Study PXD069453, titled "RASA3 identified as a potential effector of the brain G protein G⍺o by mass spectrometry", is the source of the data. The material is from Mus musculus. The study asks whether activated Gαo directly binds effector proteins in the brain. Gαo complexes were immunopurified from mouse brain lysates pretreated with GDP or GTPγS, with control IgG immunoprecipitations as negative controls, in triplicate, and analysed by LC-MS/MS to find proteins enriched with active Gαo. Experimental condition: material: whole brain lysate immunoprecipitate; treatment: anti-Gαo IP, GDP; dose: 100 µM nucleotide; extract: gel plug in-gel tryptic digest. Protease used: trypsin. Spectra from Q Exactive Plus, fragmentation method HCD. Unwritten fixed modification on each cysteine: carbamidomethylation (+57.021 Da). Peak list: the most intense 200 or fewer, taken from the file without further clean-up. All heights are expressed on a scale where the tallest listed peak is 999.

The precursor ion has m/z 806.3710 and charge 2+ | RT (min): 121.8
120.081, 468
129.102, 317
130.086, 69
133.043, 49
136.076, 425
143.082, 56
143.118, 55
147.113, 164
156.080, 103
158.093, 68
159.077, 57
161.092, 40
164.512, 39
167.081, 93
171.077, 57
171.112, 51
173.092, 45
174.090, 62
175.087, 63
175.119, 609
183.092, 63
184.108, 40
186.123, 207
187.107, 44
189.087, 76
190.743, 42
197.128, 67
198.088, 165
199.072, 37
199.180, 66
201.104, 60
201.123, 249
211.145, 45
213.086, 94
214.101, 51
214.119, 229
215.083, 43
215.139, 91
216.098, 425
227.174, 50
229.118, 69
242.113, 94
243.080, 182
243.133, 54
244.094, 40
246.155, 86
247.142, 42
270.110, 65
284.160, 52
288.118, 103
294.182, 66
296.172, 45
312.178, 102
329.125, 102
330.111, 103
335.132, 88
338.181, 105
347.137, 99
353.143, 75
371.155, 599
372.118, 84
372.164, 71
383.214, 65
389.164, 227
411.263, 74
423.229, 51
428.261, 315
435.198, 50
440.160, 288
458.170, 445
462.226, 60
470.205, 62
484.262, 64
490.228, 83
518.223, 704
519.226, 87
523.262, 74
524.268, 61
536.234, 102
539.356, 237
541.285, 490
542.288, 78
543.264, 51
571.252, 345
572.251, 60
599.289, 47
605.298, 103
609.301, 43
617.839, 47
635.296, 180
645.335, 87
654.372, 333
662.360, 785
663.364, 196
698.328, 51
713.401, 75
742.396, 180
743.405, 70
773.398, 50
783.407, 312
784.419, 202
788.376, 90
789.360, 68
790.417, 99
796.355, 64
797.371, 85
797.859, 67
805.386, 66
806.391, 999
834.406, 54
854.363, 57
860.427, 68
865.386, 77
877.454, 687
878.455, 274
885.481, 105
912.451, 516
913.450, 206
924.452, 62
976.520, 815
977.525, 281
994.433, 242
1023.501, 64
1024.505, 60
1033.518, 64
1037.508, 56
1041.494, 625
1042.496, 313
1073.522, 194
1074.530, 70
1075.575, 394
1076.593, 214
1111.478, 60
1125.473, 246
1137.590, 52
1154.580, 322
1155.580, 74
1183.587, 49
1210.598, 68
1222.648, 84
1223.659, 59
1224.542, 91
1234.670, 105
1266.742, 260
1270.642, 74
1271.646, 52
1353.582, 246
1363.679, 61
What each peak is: 158.09 = y1-NH3, 175.12 = y1, 215.08 = a2, 243.08 = b2, 312.18 = y2, 329.13 = MSQ-H2O internal, 330.11 = b3, 347.14 = MSQ internal, 383.21 = y3, 440.16 = b4-H2O, 458.17 = b4, 484.26 = y4, 541.29 = y5, 542.29 = y5 isotope, 571.25 = b5, 572.25 = b5 isotope, 654.37 = y6, 783.41 = y7, 797.37 = precursor-H2O(2+), 797.86 = precursor-NH3(2+), 912.45 = y8, 913.45 = y8 isotope, 1041.49 = y9, 1042.50 = y9 isotope, 1154.58 = y10, 1155.58 = y10 isotope
Match: (-17.03)-QMSQLEEELGTAHR - fairly confident
PTMs: cyclisation to pyroglutamate on the N-terminus | Theoretical neutral mass: 1610.7359 Da | Bond coverage: 12 of 13 | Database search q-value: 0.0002 | Protein: Liprin-alpha-3 (Ppfia3, P60469) | Protein's organism: Mus musculus | Residues whose order the peaks leave open: Q1-M2